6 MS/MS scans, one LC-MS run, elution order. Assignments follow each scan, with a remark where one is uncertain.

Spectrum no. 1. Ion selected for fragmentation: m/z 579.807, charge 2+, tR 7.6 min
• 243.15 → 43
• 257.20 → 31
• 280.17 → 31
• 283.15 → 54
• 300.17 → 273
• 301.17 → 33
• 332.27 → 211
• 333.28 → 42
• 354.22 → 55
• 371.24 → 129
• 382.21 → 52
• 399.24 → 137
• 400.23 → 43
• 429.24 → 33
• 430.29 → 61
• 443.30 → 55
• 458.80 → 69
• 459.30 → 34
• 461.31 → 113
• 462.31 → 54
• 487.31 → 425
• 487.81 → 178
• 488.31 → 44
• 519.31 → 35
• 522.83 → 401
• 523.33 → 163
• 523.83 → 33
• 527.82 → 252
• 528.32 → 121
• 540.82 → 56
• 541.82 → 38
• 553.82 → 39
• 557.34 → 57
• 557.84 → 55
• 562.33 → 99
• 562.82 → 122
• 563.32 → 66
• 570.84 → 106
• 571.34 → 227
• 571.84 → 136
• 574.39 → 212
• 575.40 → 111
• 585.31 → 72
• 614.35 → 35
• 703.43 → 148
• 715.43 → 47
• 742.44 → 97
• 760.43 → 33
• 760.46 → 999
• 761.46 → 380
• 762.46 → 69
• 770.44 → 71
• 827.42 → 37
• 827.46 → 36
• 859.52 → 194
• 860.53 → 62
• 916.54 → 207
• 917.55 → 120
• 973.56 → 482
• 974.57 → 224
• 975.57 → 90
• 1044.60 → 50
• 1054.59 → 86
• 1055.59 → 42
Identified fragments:
ion	m/z
y2	332.27
y3	461.31
y4	574.39
y5	703.43
y6	760.46
y7	859.52
y7++	430.29
y8	916.54
y8++	458.80
y9	973.56
y9++	487.31
y10	1044.60
y10++	522.83
b3	243.15
b4	300.17
b5	399.24
b7	585.31
b9	827.42
y3-H2O	443.30
y6-H2O	742.44
b4-NH3	283.15
b5-NH3	382.21
a5	371.24
prec-H2O++	570.84
b5 isotope	400.23
y6 isotope	761.46
y7 isotope	860.53
y8 isotope	917.55
y9 isotope	974.57
Plausible peptides:
#1 NAGGVGELEK[+57.0215]K, medium, 70%

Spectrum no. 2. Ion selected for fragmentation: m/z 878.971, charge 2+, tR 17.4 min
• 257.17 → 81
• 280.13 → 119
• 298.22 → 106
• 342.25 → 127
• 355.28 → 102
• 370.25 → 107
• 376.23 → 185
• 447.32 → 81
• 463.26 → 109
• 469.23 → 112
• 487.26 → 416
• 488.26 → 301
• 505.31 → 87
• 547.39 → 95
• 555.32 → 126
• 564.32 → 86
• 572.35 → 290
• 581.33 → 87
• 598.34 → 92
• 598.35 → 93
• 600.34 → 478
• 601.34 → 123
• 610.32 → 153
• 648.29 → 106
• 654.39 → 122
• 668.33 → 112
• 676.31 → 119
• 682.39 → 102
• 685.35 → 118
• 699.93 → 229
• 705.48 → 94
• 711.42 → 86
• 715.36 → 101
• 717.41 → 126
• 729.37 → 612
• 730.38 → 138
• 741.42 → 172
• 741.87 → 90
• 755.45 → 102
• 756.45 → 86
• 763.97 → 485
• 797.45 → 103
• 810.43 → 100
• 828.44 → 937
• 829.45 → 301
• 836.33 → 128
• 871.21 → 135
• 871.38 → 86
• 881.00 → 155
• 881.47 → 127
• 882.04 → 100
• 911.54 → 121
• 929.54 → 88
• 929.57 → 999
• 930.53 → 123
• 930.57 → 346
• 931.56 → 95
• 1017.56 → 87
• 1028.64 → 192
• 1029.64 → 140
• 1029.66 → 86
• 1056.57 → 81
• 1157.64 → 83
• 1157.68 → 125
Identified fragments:
ion	m/z
y5	547.39
y9	929.57
y10	1028.64
y11	1157.68
y13++	699.93
y14++	763.97
b4	487.26
b5	600.34
b6	729.37
b7	828.44
y9-H2O	911.54
b3-NH3	342.25
b4-H2O	469.23
b6-H2O	711.42
b7-H2O	810.43
a5	572.35
b5 isotope	601.34
b6 isotope	730.38
b7 isotope	829.45
y9 isotope	930.53
y10 isotope	1029.64
Plausible peptides:
#1 TEQQIEVPEGVTVSIK, fairly high, 90%
Calculated monoisotopic mass: 1755.9254 Da
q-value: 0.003

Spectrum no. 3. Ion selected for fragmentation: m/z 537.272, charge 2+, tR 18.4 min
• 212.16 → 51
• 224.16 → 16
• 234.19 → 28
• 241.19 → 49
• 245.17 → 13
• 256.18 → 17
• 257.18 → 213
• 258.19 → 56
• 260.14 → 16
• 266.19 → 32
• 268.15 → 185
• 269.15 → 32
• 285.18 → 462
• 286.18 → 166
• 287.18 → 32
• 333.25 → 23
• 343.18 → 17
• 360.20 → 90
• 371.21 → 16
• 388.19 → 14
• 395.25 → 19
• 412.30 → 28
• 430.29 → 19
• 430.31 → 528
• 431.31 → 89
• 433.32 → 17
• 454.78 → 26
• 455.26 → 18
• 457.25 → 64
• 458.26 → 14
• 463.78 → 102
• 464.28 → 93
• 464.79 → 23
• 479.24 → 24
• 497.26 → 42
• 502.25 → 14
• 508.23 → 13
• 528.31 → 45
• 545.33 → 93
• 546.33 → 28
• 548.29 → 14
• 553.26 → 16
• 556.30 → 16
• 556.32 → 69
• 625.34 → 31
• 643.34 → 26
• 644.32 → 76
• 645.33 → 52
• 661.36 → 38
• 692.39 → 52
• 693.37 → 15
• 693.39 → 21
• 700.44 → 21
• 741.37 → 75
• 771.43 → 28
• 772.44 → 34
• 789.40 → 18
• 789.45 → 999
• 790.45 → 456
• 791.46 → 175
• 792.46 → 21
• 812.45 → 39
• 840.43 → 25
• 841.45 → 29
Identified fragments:
ion	m/z
y2	234.19
y3	333.25
y4	430.31
y5	545.33
y6	692.39
y7	789.45
y8++	463.78
b2	285.18
b5	644.32
b6	741.37
b7	840.43
y4-H2O	412.30
y7-H2O	771.43
y7-NH3	772.44
b2-NH3	268.15
a2	257.18
a7	812.45
y4 isotope	431.31
y5 isotope	546.33
y6 isotope	693.37
y7 isotope	790.45
Plausible peptides:
#1 FHPFDPVSK, high, 99%
Calculated monoisotopic mass: 1072.5342 Da
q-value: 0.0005

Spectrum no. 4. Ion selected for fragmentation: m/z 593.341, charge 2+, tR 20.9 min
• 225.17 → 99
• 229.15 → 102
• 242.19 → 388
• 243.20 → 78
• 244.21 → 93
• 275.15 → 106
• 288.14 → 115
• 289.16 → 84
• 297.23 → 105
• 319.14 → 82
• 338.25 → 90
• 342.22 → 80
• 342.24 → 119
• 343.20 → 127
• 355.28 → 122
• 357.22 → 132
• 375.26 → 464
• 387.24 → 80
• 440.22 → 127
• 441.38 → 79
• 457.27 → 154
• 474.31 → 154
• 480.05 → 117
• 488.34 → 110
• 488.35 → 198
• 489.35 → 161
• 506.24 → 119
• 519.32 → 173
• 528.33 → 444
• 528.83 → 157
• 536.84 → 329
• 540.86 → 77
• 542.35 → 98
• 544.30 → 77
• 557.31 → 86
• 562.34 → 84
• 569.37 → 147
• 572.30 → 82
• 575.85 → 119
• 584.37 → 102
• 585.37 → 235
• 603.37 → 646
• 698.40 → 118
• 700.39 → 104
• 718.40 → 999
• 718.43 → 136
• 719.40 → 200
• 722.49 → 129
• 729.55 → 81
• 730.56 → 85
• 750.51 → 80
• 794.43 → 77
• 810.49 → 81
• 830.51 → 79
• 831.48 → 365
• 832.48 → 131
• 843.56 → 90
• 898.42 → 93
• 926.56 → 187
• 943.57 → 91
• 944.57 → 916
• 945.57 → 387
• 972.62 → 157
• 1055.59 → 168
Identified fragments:
ion	m/z
y3	375.26
y4	488.35
y5	603.37
y6	718.40
y7	831.48
y8	944.57
y9++	536.84
b2	242.19
b3	355.28
b6	698.40
y2-H2O	244.21
y3-H2O	357.22
y6-H2O	700.39
y8-H2O	926.56
y9-NH3	1055.59
b2-NH3	225.17
b3-NH3	338.25
b7-NH3	794.43
prec-H2O++	584.37
y7 isotope	832.48
y8 isotope	945.57
Plausible peptides:
#1 IQLIDN[+0.9840]LLDK, fairly high, 95%
Calculated monoisotopic mass: 1184.6653 Da
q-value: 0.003

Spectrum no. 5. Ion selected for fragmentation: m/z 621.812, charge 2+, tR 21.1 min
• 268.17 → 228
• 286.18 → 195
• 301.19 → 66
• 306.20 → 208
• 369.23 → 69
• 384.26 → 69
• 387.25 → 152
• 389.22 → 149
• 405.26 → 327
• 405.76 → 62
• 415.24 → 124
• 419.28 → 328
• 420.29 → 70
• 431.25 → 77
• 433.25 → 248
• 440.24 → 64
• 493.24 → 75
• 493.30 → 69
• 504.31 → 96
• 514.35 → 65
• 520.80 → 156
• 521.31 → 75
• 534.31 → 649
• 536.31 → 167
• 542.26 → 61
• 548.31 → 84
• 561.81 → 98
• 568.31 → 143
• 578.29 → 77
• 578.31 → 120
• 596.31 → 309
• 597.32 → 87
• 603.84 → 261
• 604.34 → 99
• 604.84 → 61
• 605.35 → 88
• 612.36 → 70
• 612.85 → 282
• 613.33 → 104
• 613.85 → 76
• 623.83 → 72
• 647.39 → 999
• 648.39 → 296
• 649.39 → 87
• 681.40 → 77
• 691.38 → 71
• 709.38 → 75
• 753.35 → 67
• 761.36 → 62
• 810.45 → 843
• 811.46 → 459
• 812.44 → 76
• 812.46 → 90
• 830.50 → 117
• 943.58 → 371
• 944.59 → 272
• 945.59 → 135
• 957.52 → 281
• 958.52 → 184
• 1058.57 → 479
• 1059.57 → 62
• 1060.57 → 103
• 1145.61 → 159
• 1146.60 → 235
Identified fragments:
ion	m/z
y2	306.20
y3	419.28
y4	534.31
y5	647.39
y6	810.45
y6++	405.76
y7	957.52
y8	1058.57
y9	1145.61
b3	286.18
b4	433.25
b5	596.31
b6	709.38
y8-H2O++	520.80
b3-H2O	268.17
b4-H2O	415.24
b5-H2O	578.31
b6-H2O	691.38
a4	405.26
a5	568.31
a6	681.40
prec-H2O++	612.85
y3 isotope	420.29
b5 isotope	597.32
y5 isotope	648.39
y6 isotope	811.46
y7 isotope	958.52
y8 isotope	1059.57
Plausible peptides:
#1 PSTFYLDIMR, high, 99%
Calculated monoisotopic mass: 1241.6114 Da
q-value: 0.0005

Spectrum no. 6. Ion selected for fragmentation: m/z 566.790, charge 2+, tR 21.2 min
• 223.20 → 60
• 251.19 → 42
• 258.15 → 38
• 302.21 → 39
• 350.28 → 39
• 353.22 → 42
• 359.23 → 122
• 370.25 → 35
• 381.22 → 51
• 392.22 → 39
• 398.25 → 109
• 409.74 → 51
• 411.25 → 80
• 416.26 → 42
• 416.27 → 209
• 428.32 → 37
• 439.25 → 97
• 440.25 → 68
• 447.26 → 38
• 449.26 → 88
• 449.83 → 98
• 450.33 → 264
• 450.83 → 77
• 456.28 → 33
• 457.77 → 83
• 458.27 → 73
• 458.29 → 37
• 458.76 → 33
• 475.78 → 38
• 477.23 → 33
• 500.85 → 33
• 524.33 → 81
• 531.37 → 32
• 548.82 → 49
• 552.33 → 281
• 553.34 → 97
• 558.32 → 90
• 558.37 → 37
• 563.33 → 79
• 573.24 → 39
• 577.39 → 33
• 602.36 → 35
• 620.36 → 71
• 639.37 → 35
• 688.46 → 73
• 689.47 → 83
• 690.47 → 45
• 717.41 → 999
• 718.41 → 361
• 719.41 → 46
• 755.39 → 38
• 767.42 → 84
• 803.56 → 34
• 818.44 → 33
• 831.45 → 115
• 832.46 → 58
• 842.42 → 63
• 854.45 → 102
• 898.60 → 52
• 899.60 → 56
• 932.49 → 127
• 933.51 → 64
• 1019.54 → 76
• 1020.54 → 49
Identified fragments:
ion	m/z
y4	563.33
y5	620.36
y6	717.41
y6++	359.23
y7	831.45
y8	932.49
y9	1019.54
b3	302.21
b8	854.45
y5-H2O	602.36
y8-H2O++	457.77
b6-H2O	552.33
b4-H2O or y3-H2O	398.25
y3 or b4	416.27
y6 isotope	718.41
y7 isotope	832.46
y8 isotope	933.51
y9 isotope	1020.54
Plausible peptides:
#1 LSTNPGFHLF, high, 99%
Calculated monoisotopic mass: 1131.5713 Da
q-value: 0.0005

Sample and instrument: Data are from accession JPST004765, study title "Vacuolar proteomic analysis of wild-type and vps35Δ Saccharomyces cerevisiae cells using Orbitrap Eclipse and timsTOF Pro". Taxonomy: Saccharomyces cerevisiae. Proteins were subjected to digestion with trypsin. Fragment masses are of low resolution, good to about 0.5 m/z.